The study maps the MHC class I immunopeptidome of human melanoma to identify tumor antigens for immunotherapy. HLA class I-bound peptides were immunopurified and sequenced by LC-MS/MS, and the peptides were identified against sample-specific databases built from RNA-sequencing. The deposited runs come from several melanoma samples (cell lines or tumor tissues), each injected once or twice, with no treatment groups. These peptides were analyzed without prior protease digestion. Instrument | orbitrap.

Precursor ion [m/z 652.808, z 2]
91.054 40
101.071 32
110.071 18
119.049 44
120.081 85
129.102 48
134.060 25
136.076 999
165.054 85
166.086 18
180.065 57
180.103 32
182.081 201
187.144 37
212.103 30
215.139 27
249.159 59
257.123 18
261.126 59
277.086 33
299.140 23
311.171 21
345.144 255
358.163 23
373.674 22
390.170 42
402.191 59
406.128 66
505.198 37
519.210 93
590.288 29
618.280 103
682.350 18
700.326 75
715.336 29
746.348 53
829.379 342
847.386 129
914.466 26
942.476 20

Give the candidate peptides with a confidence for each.
LM(+15.99)EEVQTLYY
Probability correct: 99%
Close rivals: none

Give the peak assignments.
m/z 101.071: immonium Q
m/z 136.076: immonium Y
m/z 182.081: y1
m/z 187.144: TL-CO internal
m/z 215.139: TL internal
m/z 261.126: b2
m/z 277.086: M(+15.99)E internal
m/z 345.144: y2
m/z 358.163: EEV internal
m/z 390.170: b3
m/z 406.128: M(+15.99)EE internal
m/z 505.198: M(+15.99)EEV internal
m/z 519.210: b4
m/z 590.288: a5
m/z 618.280: b5
m/z 829.379: b7-H2O
m/z 847.386: b7